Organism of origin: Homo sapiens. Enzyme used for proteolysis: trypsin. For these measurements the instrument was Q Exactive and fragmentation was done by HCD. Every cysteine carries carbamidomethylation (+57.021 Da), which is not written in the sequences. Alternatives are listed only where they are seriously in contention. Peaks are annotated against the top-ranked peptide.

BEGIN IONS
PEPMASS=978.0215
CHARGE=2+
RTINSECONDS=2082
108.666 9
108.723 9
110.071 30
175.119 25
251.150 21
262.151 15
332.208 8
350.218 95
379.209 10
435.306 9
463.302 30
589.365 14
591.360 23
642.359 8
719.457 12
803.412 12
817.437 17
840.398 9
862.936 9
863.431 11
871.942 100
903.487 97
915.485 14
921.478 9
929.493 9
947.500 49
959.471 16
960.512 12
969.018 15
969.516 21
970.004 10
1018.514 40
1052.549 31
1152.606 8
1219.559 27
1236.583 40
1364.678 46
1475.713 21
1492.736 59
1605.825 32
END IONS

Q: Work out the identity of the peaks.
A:
| m/z | ion |
|---|---|
| 175.119 | y1 |
| 589.365 | y5 |
| 903.487 | y8 |
| 1018.514 | y9 |
| 1236.583 | y10 |
| 1364.678 | y11 |
| 1492.736 | y12 |
| 1605.825 | y13 |
| 803.412 | y13²⁺ |
| 871.942 | y14²⁺ |
| 921.478 | y15²⁺ |
| 350.218 | b3 |
| 463.302 | b4 |
| 591.360 | b5 |
| 719.457 | b6 |
| 1052.549 | b8 |
| 1219.559 | y10-NH3 |
| 1475.713 | y12-NH3 |
| 862.936 | y14-H2O²⁺ |
| 863.431 | y14-NH3²⁺ |
| 332.208 | b3-H2O |
| 435.306 | a4 |
| 969.018 | precursor-H2O²⁺ |
| 251.150 | internal HL |
| 379.209 | internal HLQ |
| 110.071 | imm(H) |
| 969.516 | precursor-H2O²⁺ M+1 |

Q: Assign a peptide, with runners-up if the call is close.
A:
1. LVHLQKW(diox)DGQETTLVR, 90%

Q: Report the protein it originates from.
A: Fatty acid-binding protein, heart (FABP3, P05413), residues 92 to 107.